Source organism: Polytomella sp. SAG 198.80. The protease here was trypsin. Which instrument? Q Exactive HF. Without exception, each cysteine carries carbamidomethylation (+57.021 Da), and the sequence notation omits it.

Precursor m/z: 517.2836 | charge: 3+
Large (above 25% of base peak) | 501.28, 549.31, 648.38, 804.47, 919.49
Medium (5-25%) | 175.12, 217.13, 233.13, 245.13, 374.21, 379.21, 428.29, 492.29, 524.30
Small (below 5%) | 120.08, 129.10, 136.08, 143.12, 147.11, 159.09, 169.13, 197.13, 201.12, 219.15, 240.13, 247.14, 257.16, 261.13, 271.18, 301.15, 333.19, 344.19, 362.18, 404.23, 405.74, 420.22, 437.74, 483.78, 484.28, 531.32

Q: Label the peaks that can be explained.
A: 120.08 (immonium F), 175.12 (y(1)), 197.13 (b(2)-CH4SO), 233.13 (a(2)), 261.13 (b(2)), 301.15 (int KDG), 362.18 (y(3)-NH3), 374.21 (b(3)), 379.21 (y(3)), 492.29 (y(4)), 524.30 (y(10)²⁺), 549.31 (y(5)), 648.38 (y(6)), 804.47 (y(8)), 919.49 (y(9))

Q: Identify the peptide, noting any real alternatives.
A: M[Oxidation]IIEKDGVVGLFGR
ID confidence: almost certain